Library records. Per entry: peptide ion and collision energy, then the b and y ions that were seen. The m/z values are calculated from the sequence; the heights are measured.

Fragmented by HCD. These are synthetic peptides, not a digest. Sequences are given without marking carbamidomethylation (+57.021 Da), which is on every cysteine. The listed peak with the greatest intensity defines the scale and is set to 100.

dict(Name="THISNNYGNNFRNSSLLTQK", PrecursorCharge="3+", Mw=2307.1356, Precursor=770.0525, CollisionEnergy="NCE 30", peak_list={
    147.113: (10, "y1"),
    239.114: (100, "b2"),
    275.171: (6, "y2"),
    352.198: (36, "b3"),
    376.219: (13, "y3"),
    489.303: (6, "y4"),
    553.273: (2, "b5"),
    689.419: (2, "y6"),
    739.889: (6, "y13^2"),
    821.421: (3, "y14^2"),
    853.885: (3, "b15^2"),
    878.442: (7, "y15^2"),
    910.427: (11, "b16^2"),
    935.464: (13, "y16^2"),
    966.969: (9, "b17^2"),
    978.980: (58, "y17^2"),
    1035.522: (60, "y18^2")
})

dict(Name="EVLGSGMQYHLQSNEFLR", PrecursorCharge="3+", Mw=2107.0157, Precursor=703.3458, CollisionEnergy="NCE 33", peak_list={
    175.119: (12, "y1"),
    229.118: (50, "b2"),
    288.203: (5, "y2"),
    342.202: (2, "b3"),
    435.271: (9, "y3"),
    564.314: (4, "y4"),
    572.299: (17, "y9^2"),
    653.831: (12, "y10^2"),
    678.357: (8, "y5"),
    717.860: (9, "y11^2"),
    765.389: (30, "y6"),
    783.380: (12, "y12^2"),
    811.891: (38, "y13^2"),
    855.407: (33, "y14^2"),
    883.918: (100, "y15^2"),
    893.448: (43, "y7"),
    940.460: (59, "y16^2"),
    1006.532: (46, "y8"),
    1143.591: (39, "y9"),
    1306.654: (22, "y10"),
    1434.712: (4, "y11"),
    1565.753: (1, "y12")
})

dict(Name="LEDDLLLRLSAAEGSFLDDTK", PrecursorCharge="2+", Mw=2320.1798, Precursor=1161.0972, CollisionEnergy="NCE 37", peak_list={
    147.113: (37, "y1"),
    243.134: (12, "b2"),
    248.160: (100, "y2"),
    358.161: (10, "b3"),
    363.187: (33, "y3"),
    473.188: (24, "b4"),
    478.214: (29, "y4"),
    586.272: (18, "b5"),
    591.298: (24, "y5"),
    699.356: (8, "b6"),
    738.367: (13, "y6"),
    968.541: (21, "b8"),
    1168.657: (8, "b10"),
    1239.694: (12, "b11"),
    1310.731: (9, "b12"),
    1439.774: (23, "b13")
})

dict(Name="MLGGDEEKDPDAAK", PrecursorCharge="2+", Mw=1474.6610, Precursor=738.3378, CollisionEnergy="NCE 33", peak_list={
    147.113: (31, "y1"),
    218.150: (27, "y2"),
    245.132: (29, "b2"),
    289.187: (39, "y3"),
    302.153: (7, "b3"),
    359.175: (3, "b4"),
    404.214: (5, "y4"),
    474.202: (5, "b5"),
    501.267: (100, "y5"),
    587.765: (9, "y11^2"),
    603.244: (3, "b6"),
    616.276: (64, "y12^2"),
    629.766: (2, "b12^2"),
    665.285: (3, "b13^2"),
    672.818: (30, "y13^2"),
    732.287: (10, "b7"),
    744.389: (13, "y7"),
    873.431: (12, "y8"),
    975.409: (40, "b9"),
    1002.474: (12, "y9"),
    1117.501: (4, "y10"),
    1174.522: (6, "y11"),
    1187.489: (9, "b11"),
    1231.544: (51, "y12"),
    1258.526: (6, "b12"),
    1329.563: (8, "b13"),
    1344.628: (8, "y13")
})

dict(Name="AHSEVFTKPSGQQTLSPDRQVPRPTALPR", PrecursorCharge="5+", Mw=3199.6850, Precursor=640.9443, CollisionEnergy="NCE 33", peak_list={
    175.119: (2, "y1"),
    209.103: (57, "b2"),
    272.172: (1, "y2"),
    296.135: (7, "b3"),
    327.700: (1, "y6^2"),
    385.256: (1, "y3"),
    386.685: (1, "b7^2"),
    425.178: (7, "b4"),
    430.930: (7, "y11^3"),
    454.277: (1, "y8^2"),
    456.293: (1, "y4"),
    499.259: (1, "b9^2"),
    500.248: (1, "b14^3"),
    501.623: (1, "y13^3"),
    503.811: (1, "y9^2"),
    524.246: (10, "b5"),
    530.634: (1, "y14^3"),
    557.341: (1, "y5"),
    567.841: (1, "y10^2"),
    568.329: (2, "y15^3"),
    571.285: (1, "b11^2"),
    599.304: (1, "b17^3"),
    602.011: (3, "y16^3"),
    635.315: (1, "b12^2"),
    644.697: (5, "y17^3"),
    645.891: (6, "y11^2"),
    654.393: (4, "y6"),
    671.315: (6, "b6"),
    687.383: (3, "y18^3"),
    706.391: (11, "y19^3"),
    732.366: (1, "b20^3"),
    735.401: (20, "y20^3"),
    767.752: (100, "y21^3"),
    772.362: (4, "b7"),
    810.451: (6, "y22^3"),
    844.133: (7, "y23^3"),
    893.156: (5, "y24^3"),
    900.457: (1, "b8"),
    926.179: (1, "y25^3"),
    1151.125: (1, "y21^2")
})